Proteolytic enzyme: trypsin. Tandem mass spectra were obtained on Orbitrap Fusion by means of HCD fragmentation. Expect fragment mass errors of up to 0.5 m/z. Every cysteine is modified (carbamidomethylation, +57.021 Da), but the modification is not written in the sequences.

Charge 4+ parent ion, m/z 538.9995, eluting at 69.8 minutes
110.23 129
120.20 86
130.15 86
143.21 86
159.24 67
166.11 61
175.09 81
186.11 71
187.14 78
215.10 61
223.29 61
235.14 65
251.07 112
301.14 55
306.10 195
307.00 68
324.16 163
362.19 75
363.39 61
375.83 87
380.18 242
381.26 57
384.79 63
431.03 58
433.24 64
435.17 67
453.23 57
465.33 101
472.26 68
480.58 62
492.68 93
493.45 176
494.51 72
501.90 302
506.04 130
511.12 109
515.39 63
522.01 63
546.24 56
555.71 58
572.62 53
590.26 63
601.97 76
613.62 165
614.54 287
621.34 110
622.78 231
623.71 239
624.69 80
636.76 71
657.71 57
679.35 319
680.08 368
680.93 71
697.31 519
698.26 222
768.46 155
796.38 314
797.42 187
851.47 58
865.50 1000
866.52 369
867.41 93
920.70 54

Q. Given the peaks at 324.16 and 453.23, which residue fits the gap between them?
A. The spacing comes out at 129.07. That corresponds to glutamate (E), residue mass 129.04.

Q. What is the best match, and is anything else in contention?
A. WHEEDVLEIHPFDAEMR
Confidence in the match: 0.99
Could also be: none close

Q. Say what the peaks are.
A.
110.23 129 [immonium H]
120.20 86 [immonium F]
130.15 86 [unknown]
143.21 86 [unknown]
159.24 67 [unknown]
166.11 61 [unknown]
175.09 81 [y1]
186.11 71 [unknown]
187.14 78 [unknown]
215.10 61 [unknown]
223.29 61 [unknown]
235.14 65 [unknown]
251.07 112 [unknown]
301.14 55 [unknown]
306.10 195 [y2 or b2-H2O]
307.00 68 [unknown]
324.16 163 [b2]
362.19 75 [unknown]
363.39 61 [unknown]
375.83 87 [unknown]
380.18 242 [unknown]
381.26 57 [unknown]
384.79 63 [y6++]
431.03 58 [unknown]
433.24 64 [y7++]
435.17 67 [unknown]
453.23 57 [b3]
465.33 101 [unknown]
472.26 68 [unknown]
480.58 62 [unknown]
492.68 93 [unknown]
493.45 176 [unknown]
494.51 72 [unknown]
501.90 302 [y8++]
506.04 130 [unknown]
511.12 109 [unknown]
515.39 63 [unknown]
522.01 63 [unknown]
546.24 56 [unknown]
555.71 58 [unknown]
572.62 53 [unknown]
590.26 63 [unknown]
601.97 76 [unknown]
613.62 165 [unknown]
614.54 287 [unknown]
621.34 110 [y5]
622.78 231 [y10++]
623.71 239 [unknown]
624.69 80 [unknown]
636.76 71 [unknown]
657.71 57 [unknown]
679.35 319 [y11++]
680.08 368 [unknown]
680.93 71 [unknown]
697.31 519 [b5]
698.26 222 [b5 isotope]
768.46 155 [y6]
796.38 314 [b6]
797.42 187 [b6 isotope]
851.47 58 [unknown]
865.50 1000 [y7]
866.52 369 [y7 isotope]
867.41 93 [unknown]
920.70 54 [unknown]

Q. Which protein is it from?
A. Formate dehydrogenase subunit alpha (BK022_05315, A0A1S1P3A3), residues 839 to 855 (not unique: other genes encoding it, 1).

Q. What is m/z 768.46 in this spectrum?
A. m/z 768.46 is due to y6, that is, the last 6 residues (FDAEMR), charge 1+.

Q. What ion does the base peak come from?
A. m/z 865.50: y7, the last 7 residues (PFDAEMR), charge 1+.

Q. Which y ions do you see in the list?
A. y1, y5, y6, y7, y8, y10 and y11.